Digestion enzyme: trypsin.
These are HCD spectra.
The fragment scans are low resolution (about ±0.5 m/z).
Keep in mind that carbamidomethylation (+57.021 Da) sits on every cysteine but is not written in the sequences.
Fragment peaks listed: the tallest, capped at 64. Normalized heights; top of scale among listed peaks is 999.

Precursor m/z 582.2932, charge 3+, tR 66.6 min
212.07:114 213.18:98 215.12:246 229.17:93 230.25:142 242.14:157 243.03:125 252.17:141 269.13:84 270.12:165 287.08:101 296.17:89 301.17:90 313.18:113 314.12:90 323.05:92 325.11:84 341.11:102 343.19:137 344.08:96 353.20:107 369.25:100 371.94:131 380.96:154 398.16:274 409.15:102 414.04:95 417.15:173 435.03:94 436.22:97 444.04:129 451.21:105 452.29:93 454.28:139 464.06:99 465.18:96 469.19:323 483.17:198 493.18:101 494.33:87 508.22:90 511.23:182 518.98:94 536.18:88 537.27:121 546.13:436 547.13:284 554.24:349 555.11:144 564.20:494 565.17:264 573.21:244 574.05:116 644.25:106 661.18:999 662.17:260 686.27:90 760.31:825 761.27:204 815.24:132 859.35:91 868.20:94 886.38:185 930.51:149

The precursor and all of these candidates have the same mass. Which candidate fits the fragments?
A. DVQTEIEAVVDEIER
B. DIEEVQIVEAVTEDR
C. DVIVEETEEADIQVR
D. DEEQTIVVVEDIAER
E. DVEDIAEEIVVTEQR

The answer is DVQTEIEAVVDEIER, option A. Number of matched b and y ions: 14 for A, 2 for B, 2 for C, 3 for D and 4 for E.

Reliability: 0.99
Assignments:
215.12: b2
325.11: b3-H2O
343.19: b3
417.15: y3
444.04: b4 or b8++
493.18: b9++
546.13: y4
573.21: b5
574.05: b5 M+1
644.25: y5-NH3
661.18: y5
662.17: y5 M+1
686.27: b6
760.31: y6
761.27: y6 M+1
815.24: b7 or y14++
859.35: y7
886.38: b8
930.51: y8